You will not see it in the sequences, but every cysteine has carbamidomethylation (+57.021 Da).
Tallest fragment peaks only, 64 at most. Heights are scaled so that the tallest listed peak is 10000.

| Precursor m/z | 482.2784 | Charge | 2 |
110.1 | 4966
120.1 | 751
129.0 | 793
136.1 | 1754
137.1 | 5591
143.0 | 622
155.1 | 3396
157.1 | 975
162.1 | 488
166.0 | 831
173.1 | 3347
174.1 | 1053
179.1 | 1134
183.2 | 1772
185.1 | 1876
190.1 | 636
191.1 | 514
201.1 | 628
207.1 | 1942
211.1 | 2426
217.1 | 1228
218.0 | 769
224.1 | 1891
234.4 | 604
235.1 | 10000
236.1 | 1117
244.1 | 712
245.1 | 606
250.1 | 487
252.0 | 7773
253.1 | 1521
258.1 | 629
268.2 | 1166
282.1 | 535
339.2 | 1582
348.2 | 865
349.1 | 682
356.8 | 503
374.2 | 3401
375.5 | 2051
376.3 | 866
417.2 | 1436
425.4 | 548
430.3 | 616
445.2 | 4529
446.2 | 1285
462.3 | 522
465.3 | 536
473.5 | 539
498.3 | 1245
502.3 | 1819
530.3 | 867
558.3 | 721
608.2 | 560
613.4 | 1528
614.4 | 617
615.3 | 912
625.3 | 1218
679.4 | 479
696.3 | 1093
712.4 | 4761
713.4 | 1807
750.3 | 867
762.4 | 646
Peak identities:
155.1 → y1 +K[Label:13C(6)15N(2)]
268.2 → y2 +L
339.2 → y3 +A
502.3 → y4 +Y
615.3 → y5 +L
712.4 → y6 +P
356.8 → y6^2
425.4 → y7^2 +H
252.0 → b2 +NH
462.3 → b4 +PL
625.3 → b5 +Y
696.3 → b6 +A
137.1 → y1-H2O
250.1 → y2-H2O
235.1 → b2-NH3
445.2 → b4-NH3
608.2 → b5-NH3
679.4 → b6-NH3
224.1 → a2
110.1 → H immonium
136.1 → Y immonium
446.2 → b4-NH3 M+1
713.4 → y6 M+1
Interpretation: NHPLYALK[Label:13C(6)15N(2)] (confidence 0.99)
Neutral mass: 962.542 Da | Order not shown by the fragments: none

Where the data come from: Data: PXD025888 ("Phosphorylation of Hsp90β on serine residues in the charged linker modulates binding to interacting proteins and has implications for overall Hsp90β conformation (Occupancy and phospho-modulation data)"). organism=Homo sapiens. The measurements were made on Orbitrap Fusion. MS2 resolution: low (0.5 m/z tolerance).